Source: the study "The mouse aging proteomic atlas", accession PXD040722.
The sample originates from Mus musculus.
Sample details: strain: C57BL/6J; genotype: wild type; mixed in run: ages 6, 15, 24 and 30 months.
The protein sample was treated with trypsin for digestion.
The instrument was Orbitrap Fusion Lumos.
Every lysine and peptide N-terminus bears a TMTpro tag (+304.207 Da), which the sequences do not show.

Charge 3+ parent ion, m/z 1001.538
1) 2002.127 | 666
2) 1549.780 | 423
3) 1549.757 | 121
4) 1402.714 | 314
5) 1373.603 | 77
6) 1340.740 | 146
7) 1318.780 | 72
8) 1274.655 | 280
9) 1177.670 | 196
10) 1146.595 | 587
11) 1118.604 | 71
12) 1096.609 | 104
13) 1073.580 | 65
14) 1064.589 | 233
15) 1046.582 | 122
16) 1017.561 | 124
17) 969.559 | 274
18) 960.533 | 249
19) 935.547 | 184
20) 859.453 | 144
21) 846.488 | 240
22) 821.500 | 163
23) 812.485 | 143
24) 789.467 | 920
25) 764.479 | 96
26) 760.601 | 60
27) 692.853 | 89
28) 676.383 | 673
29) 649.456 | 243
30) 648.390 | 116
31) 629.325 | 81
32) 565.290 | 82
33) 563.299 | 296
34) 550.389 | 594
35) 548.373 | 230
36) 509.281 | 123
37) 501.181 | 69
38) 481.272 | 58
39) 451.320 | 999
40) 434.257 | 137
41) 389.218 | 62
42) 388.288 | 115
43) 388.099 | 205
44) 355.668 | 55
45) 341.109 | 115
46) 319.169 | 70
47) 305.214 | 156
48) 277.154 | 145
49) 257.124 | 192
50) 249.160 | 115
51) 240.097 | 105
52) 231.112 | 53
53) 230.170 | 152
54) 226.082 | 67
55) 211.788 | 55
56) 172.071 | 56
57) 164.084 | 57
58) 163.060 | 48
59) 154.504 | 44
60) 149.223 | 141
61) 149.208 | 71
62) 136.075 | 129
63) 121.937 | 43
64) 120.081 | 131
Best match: EEIIGNGEQQFIYIENGDVVK
Confidence in the match: 0.99
Chemical formula: C122[13C]14H214N28[15N]4O43; Calculated monoisotopic mass: 3001.5894 Da; Bond coverage: 20 of 20; Residues the ladder does not order: none
Explained peaks:
120.081 → imm(F)
136.075 → imm(Y)
172.071 → int GN
249.160 → int IY-CO
257.124 → int QQ
277.154 → int IY
305.214 → cleaved tag
389.218 → int QFI
434.257 → b1
451.320 → y1
550.389 → y2
563.299 → b2
648.390 → a3
649.456 → y3
676.383 → b3
764.479 → y4
789.467 → b4
821.500 → y5
846.488 → b5
935.547 → y6
960.533 → b6
1017.561 → b7
1046.582 → y7-H2O
1064.589 → y7
1118.604 → a8
1146.595 → b8
1177.670 → y8
1274.655 → b9
1340.740 → y9
1402.714 → b10
1549.780 → b11